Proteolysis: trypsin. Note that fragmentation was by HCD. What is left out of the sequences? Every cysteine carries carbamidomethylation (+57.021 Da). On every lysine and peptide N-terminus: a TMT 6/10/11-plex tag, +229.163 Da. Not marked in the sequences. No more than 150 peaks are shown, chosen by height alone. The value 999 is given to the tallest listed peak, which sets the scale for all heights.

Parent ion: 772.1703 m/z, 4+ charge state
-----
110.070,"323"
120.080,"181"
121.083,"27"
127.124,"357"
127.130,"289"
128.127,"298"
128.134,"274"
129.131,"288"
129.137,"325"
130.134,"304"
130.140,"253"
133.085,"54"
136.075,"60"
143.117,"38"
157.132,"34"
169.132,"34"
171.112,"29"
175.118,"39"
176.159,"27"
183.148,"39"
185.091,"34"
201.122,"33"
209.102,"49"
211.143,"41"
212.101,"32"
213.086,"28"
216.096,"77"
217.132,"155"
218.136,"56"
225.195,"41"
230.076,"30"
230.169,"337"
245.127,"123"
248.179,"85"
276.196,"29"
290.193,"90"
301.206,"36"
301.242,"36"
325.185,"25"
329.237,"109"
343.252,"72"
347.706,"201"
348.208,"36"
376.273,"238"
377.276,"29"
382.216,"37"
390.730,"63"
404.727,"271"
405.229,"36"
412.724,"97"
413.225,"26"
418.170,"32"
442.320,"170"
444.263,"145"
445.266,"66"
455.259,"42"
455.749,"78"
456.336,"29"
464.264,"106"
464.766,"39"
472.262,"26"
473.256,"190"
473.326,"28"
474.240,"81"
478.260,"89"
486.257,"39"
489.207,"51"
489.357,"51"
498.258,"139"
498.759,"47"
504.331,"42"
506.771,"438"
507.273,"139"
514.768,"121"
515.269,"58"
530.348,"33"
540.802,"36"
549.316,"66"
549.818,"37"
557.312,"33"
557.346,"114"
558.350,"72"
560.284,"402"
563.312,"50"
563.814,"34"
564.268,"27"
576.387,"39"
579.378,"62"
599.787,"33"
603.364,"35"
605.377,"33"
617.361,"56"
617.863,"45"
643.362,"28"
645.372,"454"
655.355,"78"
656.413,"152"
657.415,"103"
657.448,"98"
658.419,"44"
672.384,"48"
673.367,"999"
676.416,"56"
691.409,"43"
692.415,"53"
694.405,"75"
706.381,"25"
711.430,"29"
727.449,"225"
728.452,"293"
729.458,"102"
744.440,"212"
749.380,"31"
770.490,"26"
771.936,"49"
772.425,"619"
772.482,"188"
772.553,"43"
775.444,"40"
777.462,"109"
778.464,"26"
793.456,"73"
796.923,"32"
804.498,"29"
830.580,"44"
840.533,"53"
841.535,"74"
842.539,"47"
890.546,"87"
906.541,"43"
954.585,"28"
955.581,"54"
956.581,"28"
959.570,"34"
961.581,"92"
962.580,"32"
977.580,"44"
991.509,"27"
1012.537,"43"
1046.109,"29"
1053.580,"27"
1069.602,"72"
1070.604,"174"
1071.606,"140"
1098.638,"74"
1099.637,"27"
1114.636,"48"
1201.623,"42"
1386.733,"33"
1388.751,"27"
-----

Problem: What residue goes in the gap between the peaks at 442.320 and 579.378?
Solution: It works out to 137.058, which fits histidine (H) (residue mass 137.059).

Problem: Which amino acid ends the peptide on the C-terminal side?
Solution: Lysine (K).

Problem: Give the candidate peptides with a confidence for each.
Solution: VIHDNFGIMEGLMTTVHAITATQK
Chance of being right: 0.90

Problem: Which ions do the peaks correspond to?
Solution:
imm H	110.070
imm F	120.080
imm F isotope	121.083
reporter ion	127.124
reporter ion	127.130
reporter ion	128.127
reporter ion	128.134
reporter ion	129.131
reporter ion	129.137
reporter ion	130.134
reporter ion	130.140
intact tag	230.169
b3++	290.193
a1	301.242
b1	329.237
b4++	347.706
b4++ isotope	348.208
y1	376.273
y1 isotope	377.276
b5++	404.727
b5++ isotope	405.229
b2	442.320
b6++	478.260
b7-NH3++	498.258
b7-NH3++ isotope	498.759
y2	504.331
b7++	506.771
b7++ isotope	507.273
b8++	563.312
b8++ isotope	563.814
b3	579.378
y3	605.377
y4	676.416
b4	694.405
y5	777.462
y5 isotope	778.464
y6	890.546
y7	961.581
y7 isotope	962.580
b7	1012.537
y8	1098.638
y8 isotope	1099.637

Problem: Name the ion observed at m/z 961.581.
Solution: m/z 961.581: y7, the last 7 residues (AITATQK), charge 1+.

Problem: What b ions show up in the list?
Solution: b1, b2, b3, b4, b5, b6, b7 and b8.

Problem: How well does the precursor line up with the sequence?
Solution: Computed m/z 772.1699, giving +0.5 ppm error.

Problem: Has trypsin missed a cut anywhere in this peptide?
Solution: Count: 0.